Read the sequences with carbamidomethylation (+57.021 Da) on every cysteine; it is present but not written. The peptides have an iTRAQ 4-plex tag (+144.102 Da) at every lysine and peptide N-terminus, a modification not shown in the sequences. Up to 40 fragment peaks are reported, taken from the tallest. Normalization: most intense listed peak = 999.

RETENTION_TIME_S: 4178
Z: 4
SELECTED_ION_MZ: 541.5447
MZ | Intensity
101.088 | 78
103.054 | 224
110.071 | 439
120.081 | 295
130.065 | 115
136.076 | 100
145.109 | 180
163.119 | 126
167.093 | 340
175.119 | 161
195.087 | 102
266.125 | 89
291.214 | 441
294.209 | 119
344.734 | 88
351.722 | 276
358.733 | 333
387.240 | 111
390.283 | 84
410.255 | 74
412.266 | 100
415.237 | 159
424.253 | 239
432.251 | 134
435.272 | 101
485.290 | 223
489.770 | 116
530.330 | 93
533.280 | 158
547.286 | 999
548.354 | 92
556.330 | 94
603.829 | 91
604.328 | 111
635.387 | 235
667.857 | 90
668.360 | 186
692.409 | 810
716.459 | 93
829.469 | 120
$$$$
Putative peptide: LKGEMMDLQHGSLFLR, probability 0.99
Elemental formula: C90[13C]6H159N25[15N]2O25S2; Theoretical neutral mass: 2162.1584 Da; Precursor error: -4.0 ppm; Share of listed intensity explained: 66%; Cleavages seen: 12 of 15; Species: Homo sapiens
Ions assigned: {"imm H": 110.071, "imm F": 120.081, "intact tag": 145.109, "internal HG-28": 167.093, "y1": 175.119, "internal HG": 195.087, "internal QH": 266.125, "b3^2": 294.209, "b4^2": 358.733, "y7^2": 415.237, "b5^2": 424.253, "y3": 435.272, "b6^2": 489.770, "b7^2": 547.286, "y4": 548.354, "b8^2": 603.829, "b8^2 iso1": 604.328, "y5": 635.387, "b9^2": 667.857, "y6": 692.409, "b4": 716.459, "y7": 829.469}

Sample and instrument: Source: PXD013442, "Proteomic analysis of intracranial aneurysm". Species sampled: Homo sapiens. Experimental condition: material: brain vessel tissue; groups in itraq mix: control and three intracranial aneurysm subgroups (pooled). The proteins underwent trypsin digestion. Data were collected with HCD fragmentation on LTQ Orbitrap.